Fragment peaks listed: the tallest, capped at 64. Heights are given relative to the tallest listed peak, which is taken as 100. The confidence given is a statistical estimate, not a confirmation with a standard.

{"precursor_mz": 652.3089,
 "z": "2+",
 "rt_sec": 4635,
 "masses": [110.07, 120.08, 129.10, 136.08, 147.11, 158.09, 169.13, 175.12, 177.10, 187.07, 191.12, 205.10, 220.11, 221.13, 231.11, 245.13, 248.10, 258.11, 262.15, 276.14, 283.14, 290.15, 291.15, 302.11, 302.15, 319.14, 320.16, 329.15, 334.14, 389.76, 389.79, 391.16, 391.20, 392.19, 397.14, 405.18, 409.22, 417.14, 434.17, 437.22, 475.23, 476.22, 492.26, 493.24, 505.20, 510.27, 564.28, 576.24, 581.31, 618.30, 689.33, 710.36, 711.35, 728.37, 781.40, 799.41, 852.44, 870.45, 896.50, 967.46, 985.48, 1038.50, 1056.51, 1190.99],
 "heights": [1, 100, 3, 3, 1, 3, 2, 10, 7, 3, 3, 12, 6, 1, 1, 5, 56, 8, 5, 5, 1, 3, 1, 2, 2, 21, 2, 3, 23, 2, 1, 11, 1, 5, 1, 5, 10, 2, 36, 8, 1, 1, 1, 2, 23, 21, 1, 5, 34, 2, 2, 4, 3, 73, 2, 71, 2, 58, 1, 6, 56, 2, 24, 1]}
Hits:
  (+43.01)-GFADAAFATFSR, probability 90%
Modifications: carbamylation on the N-terminus
Monoisotopic mass: 1302.5993 Da
Error: +3.0 ppm
Bond coverage: 10 of 11
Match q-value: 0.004
From protein: Cytoplasmic filament protein A (cfpA, Q9RR47)
Measured neutral mass: 1302.603 Da
Order not fixed by the main ion series: G1-F2
Fragment annotation: 175.12 y1, 262.15 y2, 409.22 y3, 510.27 y4, 581.31 y5, 728.37 y6, 799.41 y7, 870.45 y8, 985.48 y9, 493.24 y9^2+, 1056.51 y10, 248.10 b2, 319.14 b3, 434.17 b4, 505.20 b5, 576.24 b6, 158.09 y1-NH3, 245.13 y2-NH3, 392.19 y3-NH3, 492.26 y4-H2O, 564.28 y5-NH3, 710.36 y6-H2O, 711.35 y6-NH3, 781.40 y7-H2O, 852.44 y8-H2O, 967.46 y9-H2O, 1038.50 y10-H2O, 220.11 a2, 291.15 a3, 187.07 int AD, 258.11 int ADA, 290.15 int AAF, 302.15 int FAT-H2O, 320.16 int FAT, 329.15 int ADAA, 334.14 int FAD, 391.20 int AFAT, 405.18 int FADA, 120.08 imm. F

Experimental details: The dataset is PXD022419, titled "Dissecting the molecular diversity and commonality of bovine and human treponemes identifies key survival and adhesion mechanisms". The sample: organism: Treponema phagedenis; material: cell pellet. Proteolytic enzyme: trypsin. The instrument was Q Exactive.